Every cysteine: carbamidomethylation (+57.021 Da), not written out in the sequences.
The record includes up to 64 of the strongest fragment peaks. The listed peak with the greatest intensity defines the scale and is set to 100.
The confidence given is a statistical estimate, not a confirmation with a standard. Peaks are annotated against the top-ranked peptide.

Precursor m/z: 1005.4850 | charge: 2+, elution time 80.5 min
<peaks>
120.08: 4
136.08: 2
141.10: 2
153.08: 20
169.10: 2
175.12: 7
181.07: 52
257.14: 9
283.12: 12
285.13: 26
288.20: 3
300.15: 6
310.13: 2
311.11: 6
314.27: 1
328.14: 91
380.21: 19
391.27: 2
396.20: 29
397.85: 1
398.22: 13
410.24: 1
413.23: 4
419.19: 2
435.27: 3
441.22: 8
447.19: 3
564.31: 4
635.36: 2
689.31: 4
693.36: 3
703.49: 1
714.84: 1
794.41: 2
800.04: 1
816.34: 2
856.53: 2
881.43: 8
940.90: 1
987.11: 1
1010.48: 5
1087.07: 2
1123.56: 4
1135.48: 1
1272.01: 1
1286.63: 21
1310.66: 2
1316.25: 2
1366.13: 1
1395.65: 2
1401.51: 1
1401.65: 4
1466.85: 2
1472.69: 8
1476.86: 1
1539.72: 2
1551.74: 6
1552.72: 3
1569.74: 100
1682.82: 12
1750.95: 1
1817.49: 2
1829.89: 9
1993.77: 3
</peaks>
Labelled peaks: {"175.12": "y1", "288.20": "y2", "435.27": "y3", "564.31": "y4", "693.36": "y5", "794.41": "y6", "881.43": "y7", "1010.48": "y8", "1123.56": "y9", "1286.63": "y10", "1401.65": "y11", "1472.69": "y12", "1569.74": "y13", "1682.82": "y14", "1829.89": "y15", "181.07": "b1", "328.14": "b2", "441.22": "b3", "1551.74": "y13-H2O", "1552.72": "y13-NH3", "310.13": "b2-H2O", "153.08": "a1", "300.15": "a2", "413.23": "a3", "141.10": "int PA-CO", "169.10": "int PA", "447.19": "int PADY", "689.31": "int PADYLE", "120.08": "imm F", "136.08": "imm Y"}
Peptide call: (+43.01)-HFIPADYLESTEEFIR, 99%
Calculated monoisotopic mass: 2008.9531 Da
Error: +1.2 ppm
Share of listed intensity explained: 72%
Bonds covered: 15 of 15
From protein: Sorbin and SH3 domain-containing protein 1 (SORBS1, Q9BX66)
Residues: 716-731
Order not shown by the fragments: none

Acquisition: Organism: Homo sapiens. Sample details: clinical group: histologically normal; time: adult; material: heart; extract: basic reversed-phase peptide fractionation; method: basic reversed-phase fractionation, LTQ Orbitrap Elite; fraction: 10. Digestion was done with trypsin. The fragments were produced by HCD.